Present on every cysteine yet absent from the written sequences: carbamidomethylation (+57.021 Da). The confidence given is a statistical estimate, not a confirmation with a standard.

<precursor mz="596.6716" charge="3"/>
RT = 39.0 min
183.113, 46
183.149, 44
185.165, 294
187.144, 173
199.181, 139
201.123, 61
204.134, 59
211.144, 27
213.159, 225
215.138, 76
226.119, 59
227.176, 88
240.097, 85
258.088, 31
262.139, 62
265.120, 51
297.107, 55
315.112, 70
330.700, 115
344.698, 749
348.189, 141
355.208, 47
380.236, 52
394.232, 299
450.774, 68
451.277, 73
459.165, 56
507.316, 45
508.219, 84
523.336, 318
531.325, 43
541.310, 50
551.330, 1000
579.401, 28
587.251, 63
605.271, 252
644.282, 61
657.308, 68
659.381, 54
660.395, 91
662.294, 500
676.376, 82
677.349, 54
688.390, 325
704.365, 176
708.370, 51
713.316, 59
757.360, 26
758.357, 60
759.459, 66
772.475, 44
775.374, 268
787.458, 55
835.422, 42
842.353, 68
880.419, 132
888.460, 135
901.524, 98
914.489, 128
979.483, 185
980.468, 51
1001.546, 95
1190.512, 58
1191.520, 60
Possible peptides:
  RPTPVHVIIIGPCGSGK (confidence 99%)
Elemental formula: C79H134N24O21S | Monoisotopic mass: 1786.9876 Da | Share of listed intensity explained: 69% | Bonds covered: 11 of 16 | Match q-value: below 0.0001 | Protein match: Uncharacterized protein (LMXM_16_0020, E9AQF8) | Position in protein: 48-64 | Observed mass: 1786.993 Da | Residues the ladder does not order: R1-T3, P4-V5, G14-S15, G16-K17
Fragment ions: 204.134 y2 | 348.189 y4 | 508.219 y5 | 605.271 y6 | 662.294 y7 | 775.374 y8 | 888.460 y9 | 1001.546 y10 | 355.208 b3 | 551.330 b5 | 688.390 b6 | 344.698 b6²⁺ | 787.458 b7 | 394.232 b7²⁺ | 450.774 b8²⁺ | 507.316 b9²⁺ | 644.282 y7-H2O | 757.360 y8-H2O | 758.357 y8-NH3 | 523.336 a5 | 660.395 a6 | 759.459 a7 | 185.165 internal-VI-CO | 199.181 internal-II-CO | 213.159 internal-VI | 227.176 internal-II | 315.112 internal-GPC | 459.165 internal-PCGSG | 451.277 b8²⁺ M+1

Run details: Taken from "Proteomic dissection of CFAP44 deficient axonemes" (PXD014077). Organism(s): Leishmania mexicana MHOM/GT/2001/U1103. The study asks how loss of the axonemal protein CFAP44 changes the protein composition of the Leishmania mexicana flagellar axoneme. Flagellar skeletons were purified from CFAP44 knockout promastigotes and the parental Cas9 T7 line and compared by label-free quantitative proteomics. The sample: strain: MHOM/GT/2001/U1103 Cas9 T7; material: flagellar skeletons (axonemes) of promastigotes; genotype: parental (Cas9 T7); extract: detergent- and salt-insoluble flagellar skeleton fraction. The proteins were cleaved with trypsin. Fragment spectra were generated by HCD and measured on Q Exactive.